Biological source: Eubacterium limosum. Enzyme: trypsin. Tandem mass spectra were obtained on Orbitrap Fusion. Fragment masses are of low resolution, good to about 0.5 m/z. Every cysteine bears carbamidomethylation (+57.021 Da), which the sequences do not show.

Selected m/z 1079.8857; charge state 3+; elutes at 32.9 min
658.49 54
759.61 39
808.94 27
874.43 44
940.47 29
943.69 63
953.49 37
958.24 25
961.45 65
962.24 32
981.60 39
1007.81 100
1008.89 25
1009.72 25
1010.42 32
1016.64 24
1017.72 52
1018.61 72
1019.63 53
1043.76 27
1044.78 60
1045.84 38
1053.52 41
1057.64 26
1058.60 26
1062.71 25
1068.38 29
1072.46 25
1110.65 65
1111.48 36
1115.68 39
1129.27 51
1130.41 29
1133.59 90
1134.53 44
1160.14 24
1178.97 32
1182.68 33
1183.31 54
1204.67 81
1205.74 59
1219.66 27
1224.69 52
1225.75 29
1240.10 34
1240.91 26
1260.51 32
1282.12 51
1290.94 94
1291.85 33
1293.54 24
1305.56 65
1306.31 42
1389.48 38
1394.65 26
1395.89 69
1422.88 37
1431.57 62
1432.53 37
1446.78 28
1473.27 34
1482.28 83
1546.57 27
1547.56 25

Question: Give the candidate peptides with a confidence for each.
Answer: FITEDIYVSGVKPETIQLADGSDTPIATEK, confident

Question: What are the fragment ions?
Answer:
| m/z | ion |
|---|---|
| 658.49 | y6 |
| 759.61 | y7 +T |
| 874.43 | y8 +D |
| 961.45 | y9 +S |
| 1018.61 | y10 +G |
| 1133.59 | y11 +D |
| 1204.67 | y12 +A |
| 943.69 | y18²⁺ |
| 1007.81 | y19²⁺ +K |
| 1129.27 | y22²⁺ +SGV |
| 1178.97 | y23²⁺ +V |
| 1260.51 | y24²⁺ +Y |
| 981.60 | b8 |
| 1224.69 | b11 +SGV |
| 1017.72 | b18²⁺ |
| 1110.65 | b20²⁺ +AD |
| 1182.68 | b22²⁺ +GS |
| 1240.10 | b23²⁺ +D |
| 1290.94 | b24²⁺ +T |
| 1395.89 | b26²⁺ +PI |
| 1431.57 | b27²⁺ +A |
| 1546.57 | b29²⁺ +TE |
| 1019.63 | y10+i |
| 1134.53 | y11+i |
| 1205.74 | y12+i |
| 1225.75 | b11+i |

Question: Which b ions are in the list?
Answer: b8, b11, b18, b20, b22, b23, b24, b26, b27 and b29.

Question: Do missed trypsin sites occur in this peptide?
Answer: Missed sites: 0.